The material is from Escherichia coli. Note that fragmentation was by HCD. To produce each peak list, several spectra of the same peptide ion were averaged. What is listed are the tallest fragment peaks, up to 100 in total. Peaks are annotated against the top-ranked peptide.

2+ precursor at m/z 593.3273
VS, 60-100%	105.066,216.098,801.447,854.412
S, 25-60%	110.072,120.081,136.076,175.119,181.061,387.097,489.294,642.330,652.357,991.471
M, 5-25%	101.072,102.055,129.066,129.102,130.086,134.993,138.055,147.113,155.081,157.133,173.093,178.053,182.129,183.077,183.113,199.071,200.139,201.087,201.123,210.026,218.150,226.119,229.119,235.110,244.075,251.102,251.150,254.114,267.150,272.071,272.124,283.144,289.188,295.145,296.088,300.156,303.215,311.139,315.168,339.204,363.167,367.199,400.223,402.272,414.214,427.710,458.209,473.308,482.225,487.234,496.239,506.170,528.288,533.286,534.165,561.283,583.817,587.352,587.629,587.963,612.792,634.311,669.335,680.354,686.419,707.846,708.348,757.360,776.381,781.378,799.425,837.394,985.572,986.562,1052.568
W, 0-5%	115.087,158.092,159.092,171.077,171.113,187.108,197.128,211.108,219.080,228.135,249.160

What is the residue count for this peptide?
It contains 12 residues.

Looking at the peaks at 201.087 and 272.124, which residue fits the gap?
The gap amounts to 71.037; the matching residue is alanine (A) at residue mass 71.037.

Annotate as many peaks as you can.
147.113: y(1), 218.150: y(2), 289.188: y(3), 402.272: y(4), 473.308: y(5), 587.352: y(6), 686.419: y(7), 801.447: y(8), 985.572: y(10), 201.087: b(2), 272.124: b(3), 129.102: y(1)-H2O, 130.086: y(1)-NH3, 200.139: y(2)-H2O, 201.123: y(2)-NH3, 183.077: b(2)-H2O, 254.114: b(3)-H2O, 367.199: b(4)-H2O, 482.225: b(5)-H2O, 102.055: a(1), 173.093: a(2), 986.562: y(10) 13C

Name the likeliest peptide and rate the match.
- EAAIDVNALAAK	0.99

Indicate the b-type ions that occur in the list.
b2 and b3.

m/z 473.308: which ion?
That peak, m/z 473.308, is y(5): the last 5 residues (ALAAK), charge 1+.

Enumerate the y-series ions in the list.
y1, y2, y3, y4, y5, y6, y7, y8 and y10.